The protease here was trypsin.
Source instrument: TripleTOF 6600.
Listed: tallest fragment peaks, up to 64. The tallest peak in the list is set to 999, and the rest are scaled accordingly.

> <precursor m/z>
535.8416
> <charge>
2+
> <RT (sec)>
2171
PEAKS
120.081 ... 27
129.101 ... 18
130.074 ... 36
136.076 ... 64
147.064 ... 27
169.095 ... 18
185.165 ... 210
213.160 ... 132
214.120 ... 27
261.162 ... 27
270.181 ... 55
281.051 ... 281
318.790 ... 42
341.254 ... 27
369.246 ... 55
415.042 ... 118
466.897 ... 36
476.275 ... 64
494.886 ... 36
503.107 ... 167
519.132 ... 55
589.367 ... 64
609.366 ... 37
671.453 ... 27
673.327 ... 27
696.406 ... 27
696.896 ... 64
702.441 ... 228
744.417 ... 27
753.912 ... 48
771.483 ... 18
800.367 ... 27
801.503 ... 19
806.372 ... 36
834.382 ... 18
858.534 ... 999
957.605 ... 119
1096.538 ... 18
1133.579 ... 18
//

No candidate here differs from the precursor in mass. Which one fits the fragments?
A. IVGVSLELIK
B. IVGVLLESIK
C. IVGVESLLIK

B; IVGVLLESIK. Ion types: b and y; matched: 7 for A, 9 for B and 7 for C.

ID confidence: very strong
Fragment matches: y1-18 = 129.101; a2 = 185.165; b2 = 213.160; b3 = 270.181; a4 = 341.254; b4 = 369.246; y4 = 476.275; y5 = 589.367; y6 = 702.441; y7 = 801.503; y8 = 858.534; y9 = 957.605